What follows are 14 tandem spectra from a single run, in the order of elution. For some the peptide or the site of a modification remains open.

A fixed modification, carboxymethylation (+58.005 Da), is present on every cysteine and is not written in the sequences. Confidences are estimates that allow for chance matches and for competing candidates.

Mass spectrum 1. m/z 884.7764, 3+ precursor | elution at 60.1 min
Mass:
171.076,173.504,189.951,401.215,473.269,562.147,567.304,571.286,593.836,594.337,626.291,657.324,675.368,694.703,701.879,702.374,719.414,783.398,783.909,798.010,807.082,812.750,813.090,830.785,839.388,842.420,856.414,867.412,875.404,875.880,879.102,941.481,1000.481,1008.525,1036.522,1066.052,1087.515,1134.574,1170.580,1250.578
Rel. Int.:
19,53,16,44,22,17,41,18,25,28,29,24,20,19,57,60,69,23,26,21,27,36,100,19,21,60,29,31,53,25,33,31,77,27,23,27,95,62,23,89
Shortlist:
  TDPAHDVRVAVLQYSGTGQQQPER, probable
Elemental formula: C112H178N36O39 | Observed mass: 2651.307 Da
Fragment ions:
* 401.215 = y_3
* 657.324 = y_5
* 701.879 = b_13^2
* 702.374 = b_13^2 isotope
* 783.398 = b_14^2
* 812.750 = y_22^3
* 813.090 = y_22^3 isotope
* 842.420 = y_7
* 875.404 = b_8-NH3
* 879.102 = parent-NH3^3
* 1000.481 = y_9
* 1008.525 = y_18^2
* 1066.052 = y_19^2
* 1087.515 = y_10
* 1134.574 = y_20^2
* 1250.578 = y_11

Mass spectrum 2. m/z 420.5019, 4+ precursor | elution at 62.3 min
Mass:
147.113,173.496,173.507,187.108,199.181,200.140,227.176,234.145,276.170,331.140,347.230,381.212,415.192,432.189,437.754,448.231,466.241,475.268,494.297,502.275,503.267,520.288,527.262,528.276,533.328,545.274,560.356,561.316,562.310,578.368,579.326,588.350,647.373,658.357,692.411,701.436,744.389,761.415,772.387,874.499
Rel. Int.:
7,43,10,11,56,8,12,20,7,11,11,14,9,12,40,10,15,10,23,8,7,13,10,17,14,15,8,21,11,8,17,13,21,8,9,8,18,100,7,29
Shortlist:
  HLTLNLLSKEIELR, uncertain
Observed mass: 1677.978 Da
Fragment ions:
* 437.754 = y_7^2
* 494.297 = y_8^2
* 561.316 = b_5-H2O
* 579.326 = b_5
* 692.411 = b_6
* 874.499 = y_7

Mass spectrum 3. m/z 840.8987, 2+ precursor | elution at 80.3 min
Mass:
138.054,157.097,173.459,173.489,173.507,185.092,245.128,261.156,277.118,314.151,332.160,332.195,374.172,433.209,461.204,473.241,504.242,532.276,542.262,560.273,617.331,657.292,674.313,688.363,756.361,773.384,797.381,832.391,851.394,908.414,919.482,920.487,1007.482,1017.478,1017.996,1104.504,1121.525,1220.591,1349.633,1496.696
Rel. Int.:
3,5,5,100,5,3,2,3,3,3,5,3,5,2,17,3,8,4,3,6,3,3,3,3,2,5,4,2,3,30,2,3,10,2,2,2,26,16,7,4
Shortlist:
  SPFEVKVGTECGNQK, probable
Elemental formula: C71H113N19O26S | Observed mass: 1679.783 Da
Fragment ions:
* 157.097 = a_2
* 185.092 = b_2
* 314.151 = b_3-H2O
* 332.160 = b_3
* 374.172 = internal PFE
* 433.209 = a_4
* 461.204 = b_4
* 473.241 = internal PFEV
* 532.276 = a_5
* 542.262 = b_5-H2O
* 560.273 = b_5
* 688.363 = b_6
* 797.381 = y_14^2
* 832.391 = parent-NH3^2
* 1104.504 = y_10-NH3
* 1121.525 = y_10
* 1220.591 = y_11
* 1349.633 = y_12
* 1496.696 = y_13

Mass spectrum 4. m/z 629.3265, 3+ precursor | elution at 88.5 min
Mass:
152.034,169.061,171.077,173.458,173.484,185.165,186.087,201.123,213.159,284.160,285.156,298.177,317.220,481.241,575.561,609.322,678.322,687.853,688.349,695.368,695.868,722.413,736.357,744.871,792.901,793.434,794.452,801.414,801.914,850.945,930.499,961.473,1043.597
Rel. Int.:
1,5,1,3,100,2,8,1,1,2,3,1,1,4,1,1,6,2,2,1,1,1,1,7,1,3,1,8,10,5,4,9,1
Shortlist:
  GQVLNSDELHALYEGLK, secure
Elemental formula: C83H132N22O28 | Observed mass: 1884.958 Da
Fragment ions:
* 169.061 = b_2-NH3
* 186.087 = b_2
* 285.156 = b_3
* 317.220 = y_3
* 609.322 = y_5
* 687.853 = y_12^2
* 688.349 = y_12^2 isotope
* 722.413 = y_6
* 736.357 = y_13-NH3^2
* 744.871 = y_13^2
* 792.901 = y_14-NH3^2
* 793.434 = y_7
* 801.414 = y_14^2
* 801.914 = y_14^2 isotope
* 850.945 = y_15^2
* 930.499 = y_8
* 1043.597 = y_9

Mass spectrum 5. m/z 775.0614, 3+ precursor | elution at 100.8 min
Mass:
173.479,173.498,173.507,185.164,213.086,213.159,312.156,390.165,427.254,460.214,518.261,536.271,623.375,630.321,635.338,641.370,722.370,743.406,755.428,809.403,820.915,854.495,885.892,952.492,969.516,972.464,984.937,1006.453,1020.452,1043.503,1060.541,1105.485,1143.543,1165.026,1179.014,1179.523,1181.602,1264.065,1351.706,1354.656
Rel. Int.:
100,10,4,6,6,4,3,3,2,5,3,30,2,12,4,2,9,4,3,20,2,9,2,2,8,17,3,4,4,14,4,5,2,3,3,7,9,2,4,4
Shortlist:
  LVVDLTNVDPDVAYSSVPYEK, secure
Elemental formula: C105H163N23O36 | Observed mass: 2322.162 Da
Fragment ions:
* 185.164 = a_2
* 213.086 = internal DP
* 213.159 = b_2
* 312.156 = internal VDP
* 390.165 = internal PYE
* 427.254 = b_4
* 518.261 = y_4-H2O
* 536.271 = y_4
* 623.375 = b_6-H2O
* 635.338 = y_5
* 722.370 = y_6
* 755.428 = b_7
* 809.403 = y_7
* 854.495 = b_8
* 952.492 = b_9-NH3
* 969.516 = b_9
* 972.464 = y_8
* 1043.503 = y_9
* 1181.602 = b_11
* 1351.706 = b_13
* 1354.656 = y_12

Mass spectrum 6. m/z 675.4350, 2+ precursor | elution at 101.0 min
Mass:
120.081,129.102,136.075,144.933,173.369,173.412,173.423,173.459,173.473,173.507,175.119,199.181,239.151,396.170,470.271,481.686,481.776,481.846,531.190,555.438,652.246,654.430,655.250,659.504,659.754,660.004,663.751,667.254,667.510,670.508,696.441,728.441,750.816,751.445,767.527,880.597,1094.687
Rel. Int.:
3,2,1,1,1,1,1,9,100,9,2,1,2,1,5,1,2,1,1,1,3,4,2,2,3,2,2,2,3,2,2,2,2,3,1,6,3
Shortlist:
  VRVDLLPLLVGR, probable
Elemental formula: C62H112N18O15 | Observed mass: 1348.855 Da
Fragment ions:
* 175.119 = y_1
* 239.151 = b_2-NH3
* 470.271 = b_4
* 654.430 = y_6
* 696.441 = b_6
* 880.597 = y_8
* 1094.687 = y_10

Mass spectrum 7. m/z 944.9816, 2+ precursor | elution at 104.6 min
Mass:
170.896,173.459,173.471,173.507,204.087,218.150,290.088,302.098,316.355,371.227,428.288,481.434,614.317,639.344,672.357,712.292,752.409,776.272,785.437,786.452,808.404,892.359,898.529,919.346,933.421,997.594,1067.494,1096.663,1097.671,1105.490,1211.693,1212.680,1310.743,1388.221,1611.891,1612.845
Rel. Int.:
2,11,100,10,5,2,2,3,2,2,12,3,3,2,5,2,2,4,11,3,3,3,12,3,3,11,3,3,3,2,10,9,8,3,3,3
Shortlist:
  YNDGEVDVVILEDPLAK, secure
Elemental formula: C84H133N19O30 | Observed mass: 1887.949 Da
Fragment ions:
* 218.150 = y_2
* 302.098 = internal DGE
* 428.288 = y_4
* 672.357 = y_6
* 776.272 = b_7-NH3
* 785.437 = y_7
* 892.359 = b_8
* 898.529 = y_8
* 997.594 = y_9
* 1096.663 = y_10
* 1097.671 = y_10 isotope
* 1211.693 = y_11
* 1310.743 = y_12

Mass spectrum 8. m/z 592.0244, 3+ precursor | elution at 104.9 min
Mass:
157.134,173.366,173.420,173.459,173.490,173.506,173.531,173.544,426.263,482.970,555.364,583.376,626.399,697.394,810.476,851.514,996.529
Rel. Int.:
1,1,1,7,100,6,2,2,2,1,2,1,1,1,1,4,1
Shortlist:
  ALALAQEILPQAPIAVR, probable
Elemental formula: C81H140N22O22 | Observed mass: 1773.051 Da
Fragment ions:
* 157.134 = a_2
* 426.263 = y_8^2
* 555.364 = y_5
* 626.399 = y_6
* 697.394 = b_7
* 810.476 = b_8
* 851.514 = y_8

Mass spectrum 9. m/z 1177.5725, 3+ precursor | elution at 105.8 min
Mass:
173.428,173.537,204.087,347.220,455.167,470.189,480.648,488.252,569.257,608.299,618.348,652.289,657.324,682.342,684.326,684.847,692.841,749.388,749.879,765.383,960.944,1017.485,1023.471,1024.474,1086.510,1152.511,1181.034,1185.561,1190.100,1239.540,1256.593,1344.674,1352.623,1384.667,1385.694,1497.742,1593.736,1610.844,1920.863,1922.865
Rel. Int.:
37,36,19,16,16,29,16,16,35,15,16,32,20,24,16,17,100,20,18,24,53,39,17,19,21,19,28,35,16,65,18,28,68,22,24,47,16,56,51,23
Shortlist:
  KAGTQELDDQVQAILPDEQVLSEEEIDENFK, probable
Elemental formula: C151H240N38O59 | Observed mass: 3529.696 Da
Fragment ions:
* 470.189 = internal PDEQ
* 569.257 = internal PDEQV
* 652.289 = y_5
* 657.324 = b_12^2
* 682.342 = internal PDEQVL
* 684.326 = b_13-NH3^2
* 692.841 = b_13^2
* 749.388 = b_14^2
* 765.383 = y_6
* 960.944 = y_16^2
* 1017.485 = y_17^2
* 1023.471 = y_8
* 1024.474 = y_8 isotope
* 1086.510 = b_10
* 1152.511 = y_9
* 1185.561 = b_11
* 1190.100 = b_22^2
* 1239.540 = y_10
* 1344.674 = y_23^2
* 1352.623 = y_11
* 1384.667 = b_13
* 1497.742 = b_14
* 1610.844 = b_15
* 1920.863 = y_16

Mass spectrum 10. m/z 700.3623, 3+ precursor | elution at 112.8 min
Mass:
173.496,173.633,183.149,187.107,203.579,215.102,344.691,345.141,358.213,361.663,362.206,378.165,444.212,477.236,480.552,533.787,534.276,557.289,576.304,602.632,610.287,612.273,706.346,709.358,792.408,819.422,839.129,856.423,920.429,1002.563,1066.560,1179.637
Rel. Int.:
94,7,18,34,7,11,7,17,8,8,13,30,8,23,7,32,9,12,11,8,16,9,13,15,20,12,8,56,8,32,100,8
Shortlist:
  DVYVVTDQIPIFVTM[+15.9949]SQK, secure
Elemental formula: C95H151N21O30S | Observed mass: 2098.065 Da
Fragment ions:
* 187.107 = a_2
* 215.102 = b_2
* 345.141 = internal TDQ
* 358.213 = internal PIF
* 362.206 = y_3
* 378.165 = b_3
* 444.212 = internal VTDQ
* 477.236 = b_4
* 533.787 = y_9^2
* 576.304 = b_5
* 610.287 = y_5
* 709.358 = y_6
* 856.423 = y_7
* 920.429 = b_8
* 1002.563 = y_9-CH4SO
* 1066.560 = y_9
* 1179.637 = y_10

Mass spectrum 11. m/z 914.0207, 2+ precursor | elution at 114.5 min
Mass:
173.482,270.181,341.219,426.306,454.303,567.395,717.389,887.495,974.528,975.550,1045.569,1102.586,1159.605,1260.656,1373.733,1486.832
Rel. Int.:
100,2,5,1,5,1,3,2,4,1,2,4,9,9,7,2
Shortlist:
  GLVAIITGGASGLGLATAER, secure
Elemental formula: C79H139N23O26 | Observed mass: 1826.027 Da
Fragment ions:
* 270.181 = b_3
* 341.219 = b_4
* 426.306 = a_5
* 454.303 = b_5
* 717.389 = y_7
* 887.495 = y_9
* 974.528 = y_10
* 1045.569 = y_11
* 1102.586 = y_12
* 1159.605 = y_13
* 1260.656 = y_14
* 1373.733 = y_15
* 1486.832 = y_16

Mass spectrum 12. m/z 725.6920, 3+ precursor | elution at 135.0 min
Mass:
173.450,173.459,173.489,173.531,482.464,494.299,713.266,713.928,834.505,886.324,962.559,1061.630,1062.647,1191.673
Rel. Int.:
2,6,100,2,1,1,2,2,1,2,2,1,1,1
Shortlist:
  TM[+15.9949]ADSSYNVEVQNILSFLK, probable
Elemental formula: C95H151N23O33S | Observed mass: 2174.054 Da
Fragment ions:
* 494.299 = y_4
* 834.505 = y_7
* 886.324 = b_8
* 962.559 = y_8
* 1061.630 = y_9

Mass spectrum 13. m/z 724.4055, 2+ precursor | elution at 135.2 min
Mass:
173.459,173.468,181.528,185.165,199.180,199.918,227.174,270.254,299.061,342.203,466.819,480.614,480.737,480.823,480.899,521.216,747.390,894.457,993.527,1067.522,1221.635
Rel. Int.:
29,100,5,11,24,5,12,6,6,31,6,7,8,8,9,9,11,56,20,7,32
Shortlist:
  LLDLVFLLDGSDK, secure
Elemental formula: C67H110N14O21 | Observed mass: 1446.796 Da
Fragment ions:
* 199.180 = a_2
* 227.174 = b_2
* 342.203 = b_3
* 521.216 = y_5
* 747.390 = y_7
* 894.457 = y_8
* 993.527 = y_9
* 1221.635 = y_11

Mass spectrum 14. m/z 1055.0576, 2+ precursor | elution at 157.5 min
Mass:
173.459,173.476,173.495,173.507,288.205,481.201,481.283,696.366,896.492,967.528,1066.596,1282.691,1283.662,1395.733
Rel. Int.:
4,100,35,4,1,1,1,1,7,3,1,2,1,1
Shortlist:
  DDLVASILSEVAPAPLDDLR, probable
Elemental formula: C92H153N23O33 | Observed mass: 2108.101 Da
Fragment ions:
* 288.205 = y_2
* 696.366 = b_7-H2O
* 896.492 = y_8
* 967.528 = y_9
* 1066.596 = y_10

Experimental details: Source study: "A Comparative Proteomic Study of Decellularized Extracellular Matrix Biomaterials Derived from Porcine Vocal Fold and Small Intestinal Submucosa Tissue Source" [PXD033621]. The specimen is from Sus scrofa. Recorded for this sample: material: small intestinal submucosa; treatment: decellularized (commercial). Digestion was done with trypsin. Recorded on Orbitrap Fusion.